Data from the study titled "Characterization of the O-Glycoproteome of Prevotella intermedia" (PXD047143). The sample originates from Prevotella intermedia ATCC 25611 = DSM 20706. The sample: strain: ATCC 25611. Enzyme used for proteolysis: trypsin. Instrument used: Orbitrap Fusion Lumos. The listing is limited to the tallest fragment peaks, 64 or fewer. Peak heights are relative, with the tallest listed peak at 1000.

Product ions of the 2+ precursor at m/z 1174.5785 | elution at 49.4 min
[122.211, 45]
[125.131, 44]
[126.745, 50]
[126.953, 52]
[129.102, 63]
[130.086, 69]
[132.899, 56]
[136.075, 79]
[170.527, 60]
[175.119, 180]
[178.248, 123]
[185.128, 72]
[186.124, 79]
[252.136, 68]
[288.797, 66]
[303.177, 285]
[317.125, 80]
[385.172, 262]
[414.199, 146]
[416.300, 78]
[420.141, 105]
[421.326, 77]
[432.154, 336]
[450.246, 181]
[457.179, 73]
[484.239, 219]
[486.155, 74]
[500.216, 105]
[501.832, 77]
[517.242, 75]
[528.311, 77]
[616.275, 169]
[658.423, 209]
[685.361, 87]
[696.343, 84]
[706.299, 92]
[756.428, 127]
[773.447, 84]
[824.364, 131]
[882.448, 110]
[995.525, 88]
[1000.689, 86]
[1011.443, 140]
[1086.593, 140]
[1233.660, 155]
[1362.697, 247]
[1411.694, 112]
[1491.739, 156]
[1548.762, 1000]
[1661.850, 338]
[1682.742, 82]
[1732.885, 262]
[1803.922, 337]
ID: AMNDIAAIGEEFAQNDIELKR, very strong, 99%
Chemical formula: C100H162N28O35S
Mass error: -2.3 ppm
Cleavages seen: 14 of 20
Explained peaks:
175.119: y1+
185.128: int(IA)
317.125: b3+
414.199: int(NDIA)
416.300: y3+
432.154: b4+
528.311: y4-NH3+
616.275: b6+
658.423: y5+
756.428: y6-NH3+
773.447: y6+
1086.593: y9+
1233.660: y10+
1362.697: y11+
1491.739: y12+
1548.762: y13+
1661.850: y14+
1732.885: y15+
1803.922: y16+